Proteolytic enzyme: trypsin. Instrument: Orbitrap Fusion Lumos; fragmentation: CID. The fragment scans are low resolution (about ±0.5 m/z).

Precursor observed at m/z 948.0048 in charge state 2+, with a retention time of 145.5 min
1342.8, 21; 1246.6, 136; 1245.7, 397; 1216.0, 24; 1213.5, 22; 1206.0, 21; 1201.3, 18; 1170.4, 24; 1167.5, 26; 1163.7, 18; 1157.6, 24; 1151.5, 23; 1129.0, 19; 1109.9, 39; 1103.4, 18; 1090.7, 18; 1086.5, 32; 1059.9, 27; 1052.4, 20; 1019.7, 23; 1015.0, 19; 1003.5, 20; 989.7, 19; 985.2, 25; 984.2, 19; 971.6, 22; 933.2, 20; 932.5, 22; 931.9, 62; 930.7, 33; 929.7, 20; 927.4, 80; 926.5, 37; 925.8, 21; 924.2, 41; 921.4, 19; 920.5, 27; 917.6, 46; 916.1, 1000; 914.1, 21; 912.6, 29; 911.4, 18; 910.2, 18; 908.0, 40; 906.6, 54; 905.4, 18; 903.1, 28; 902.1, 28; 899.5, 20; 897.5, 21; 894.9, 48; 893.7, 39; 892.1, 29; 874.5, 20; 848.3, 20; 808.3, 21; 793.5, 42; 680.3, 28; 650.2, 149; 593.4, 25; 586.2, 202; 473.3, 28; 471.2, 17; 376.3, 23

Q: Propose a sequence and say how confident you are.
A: [TMT6plex]-SM[Oxidation]ADPELLLSC[Carbamidomethyl]GK[TMT6plex]
ID confidence: 99%

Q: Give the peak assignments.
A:
- 1245.7: y9
- 650.2: b4
- 1246.6: y9 iso1
- 906.6: y6
- 793.5: y5
- 680.3: y4
- 593.4: y3
- 376.3: y1
- 1019.7: y7